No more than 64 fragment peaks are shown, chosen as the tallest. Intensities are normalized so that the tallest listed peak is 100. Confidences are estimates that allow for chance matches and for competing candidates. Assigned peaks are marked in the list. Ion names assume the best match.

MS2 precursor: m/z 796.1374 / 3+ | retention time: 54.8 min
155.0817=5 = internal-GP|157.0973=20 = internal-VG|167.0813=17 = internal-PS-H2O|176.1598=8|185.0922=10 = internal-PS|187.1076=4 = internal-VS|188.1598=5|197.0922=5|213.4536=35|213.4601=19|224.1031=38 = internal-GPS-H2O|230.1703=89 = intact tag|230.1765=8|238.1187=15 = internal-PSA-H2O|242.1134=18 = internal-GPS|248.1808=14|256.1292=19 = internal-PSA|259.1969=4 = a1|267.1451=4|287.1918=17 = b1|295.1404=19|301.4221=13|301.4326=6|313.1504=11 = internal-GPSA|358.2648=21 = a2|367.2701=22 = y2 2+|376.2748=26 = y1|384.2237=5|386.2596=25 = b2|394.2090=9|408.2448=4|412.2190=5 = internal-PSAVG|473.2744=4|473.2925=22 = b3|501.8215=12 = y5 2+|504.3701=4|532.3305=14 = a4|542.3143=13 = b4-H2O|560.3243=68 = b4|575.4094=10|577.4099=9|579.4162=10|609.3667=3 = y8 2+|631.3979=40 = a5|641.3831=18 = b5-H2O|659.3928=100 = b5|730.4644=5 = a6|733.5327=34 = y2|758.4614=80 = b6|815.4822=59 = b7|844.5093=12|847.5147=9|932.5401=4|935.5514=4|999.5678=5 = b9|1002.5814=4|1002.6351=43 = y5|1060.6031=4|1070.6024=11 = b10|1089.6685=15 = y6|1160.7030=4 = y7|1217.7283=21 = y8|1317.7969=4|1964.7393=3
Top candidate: (+229.16)-GVSSVVGPSAVGASPGDK(+229.16)K(+229.16)
Match confidence: firm
Chemical formula: C96[13C]12H183N24[15N]3O32
Theoretical neutral mass: 2385.3836 Da
Precursor error: +2.8 ppm
Matched intensity: 80%
Cleavages seen: 15 of 18
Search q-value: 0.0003
Protein's organism: Mus musculus

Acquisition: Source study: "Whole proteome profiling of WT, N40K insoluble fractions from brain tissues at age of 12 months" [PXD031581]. Source organism: Mus musculus. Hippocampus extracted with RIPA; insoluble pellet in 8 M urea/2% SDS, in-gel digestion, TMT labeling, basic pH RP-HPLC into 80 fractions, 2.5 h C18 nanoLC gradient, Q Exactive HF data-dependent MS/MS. Experimental condition: run type: fraction series; material: hippocampus; time: 12 months of age; extract: RIPA-insoluble fraction (8 M urea, 2% SDS); tmt mix: wild type and N40K transgenic; fraction: 15. The digestion used trypsin. Measured on Q Exactive HF (HCD).